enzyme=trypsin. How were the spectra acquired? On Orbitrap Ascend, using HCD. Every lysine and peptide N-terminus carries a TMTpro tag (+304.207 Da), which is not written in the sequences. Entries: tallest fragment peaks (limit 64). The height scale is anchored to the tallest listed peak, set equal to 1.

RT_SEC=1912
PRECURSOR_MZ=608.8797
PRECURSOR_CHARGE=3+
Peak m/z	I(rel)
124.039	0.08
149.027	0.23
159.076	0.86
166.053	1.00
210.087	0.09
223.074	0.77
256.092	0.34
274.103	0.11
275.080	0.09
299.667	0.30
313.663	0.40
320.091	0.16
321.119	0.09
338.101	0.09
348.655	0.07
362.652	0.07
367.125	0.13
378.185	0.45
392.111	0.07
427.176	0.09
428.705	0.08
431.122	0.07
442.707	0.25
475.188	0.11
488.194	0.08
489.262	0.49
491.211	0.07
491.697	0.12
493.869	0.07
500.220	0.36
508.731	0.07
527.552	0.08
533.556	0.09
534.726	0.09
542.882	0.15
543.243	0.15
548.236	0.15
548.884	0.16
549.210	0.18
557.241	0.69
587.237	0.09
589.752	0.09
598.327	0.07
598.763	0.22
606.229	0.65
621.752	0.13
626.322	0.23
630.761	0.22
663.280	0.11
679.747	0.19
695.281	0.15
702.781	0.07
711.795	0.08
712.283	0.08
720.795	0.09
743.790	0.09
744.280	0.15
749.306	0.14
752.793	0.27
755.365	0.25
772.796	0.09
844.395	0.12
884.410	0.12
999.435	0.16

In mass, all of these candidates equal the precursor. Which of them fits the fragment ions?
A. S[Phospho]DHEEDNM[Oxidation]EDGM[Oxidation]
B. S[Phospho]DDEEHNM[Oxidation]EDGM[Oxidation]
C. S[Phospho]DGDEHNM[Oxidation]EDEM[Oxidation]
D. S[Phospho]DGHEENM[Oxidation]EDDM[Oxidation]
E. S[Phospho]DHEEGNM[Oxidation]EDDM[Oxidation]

A

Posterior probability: 99%
Marked peaks: y2-CH4SO 159.076, y1 166.053, y2 223.074, y3-CH4SO 274.103, b3-H3PO4 2+ 313.663, y3-H2O 320.091, y3 338.101, b3 2+ 362.652, b4-H3PO4 2+ 378.185, internal-M[Oxidation]ED 392.111, b4 2+ 427.176, b5-H3PO4 2+ 442.707, b2-H3PO4 489.262, b5 2+ 491.697, b6-H3PO4 2+ 500.220, b6 2+ 549.210, b7-H3PO4 2+ 557.241, b2 587.237, b7 2+ 606.229, b3-H3PO4 626.322, b8-H3PO4 2+ 630.761, b8 2+ 679.747, b9-H3PO4 2+ 695.281, b10-H3PO4 2+ 752.793, b4-H3PO4 755.365, b5-H3PO4 884.410, b6-H3PO4 999.435